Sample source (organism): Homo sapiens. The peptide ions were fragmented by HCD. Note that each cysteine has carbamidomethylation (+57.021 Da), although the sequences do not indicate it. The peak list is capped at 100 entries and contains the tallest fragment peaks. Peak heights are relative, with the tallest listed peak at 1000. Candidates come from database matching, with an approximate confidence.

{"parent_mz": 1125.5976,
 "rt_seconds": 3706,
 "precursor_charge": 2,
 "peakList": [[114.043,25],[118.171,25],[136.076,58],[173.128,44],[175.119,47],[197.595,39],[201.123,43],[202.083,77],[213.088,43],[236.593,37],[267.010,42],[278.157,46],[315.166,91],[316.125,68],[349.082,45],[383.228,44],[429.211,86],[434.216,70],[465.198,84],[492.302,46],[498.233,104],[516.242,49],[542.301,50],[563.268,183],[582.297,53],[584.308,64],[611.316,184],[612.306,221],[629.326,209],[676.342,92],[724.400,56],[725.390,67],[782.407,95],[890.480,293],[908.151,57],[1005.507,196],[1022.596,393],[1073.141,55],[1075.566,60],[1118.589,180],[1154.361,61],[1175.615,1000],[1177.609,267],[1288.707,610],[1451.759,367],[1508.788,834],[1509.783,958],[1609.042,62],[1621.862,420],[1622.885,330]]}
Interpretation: SINSNLLGYIGIDTIIEQMR (confidence 99%)
Mods: none; Elemental formula: C98H164N26O32S; Calculated mass: 2249.1726 Da; Error: +3.6 ppm; Intensity explained: 78%; Source protein: Neuronal-specific septin-3 (SEPTIN3, Q9UH03); Residues: 33-52; Organism: Homo sapiens; Precursor neutral mass: 2249.181 Da; Residues whose order the peaks leave open: S1-I2, S4-N5, T14-I15, Q18-M19
Peak assignments:
- imm. Y, 136.08
- a2+, 173.13
- y1+, 175.12
- b2+, 201.12
- internal-NS, 202.08
- b3+, 315.17
- internal-NSN, 316.13
- internal-INSN, 429.21
- y3+, 434.22
- b5-H2O+, 498.23
- b5+, 516.24
- y4+, 563.27
- b6-H2O+, 611.32
- b6-NH3+, 612.31
- b6+, 629.33
- y5+, 676.34
- b7-H2O+, 724.40
- b7-NH3+, 725.39
- b8-NH3+, 782.41
- y7+, 890.48
- y8+, 1005.51
- b10+, 1075.57
- y9+, 1118.59
- y10+, 1175.62
- y11+, 1288.71
- y12+, 1451.76
- y13+, 1508.79
- y13+ iso1, 1509.78
- y14+, 1621.86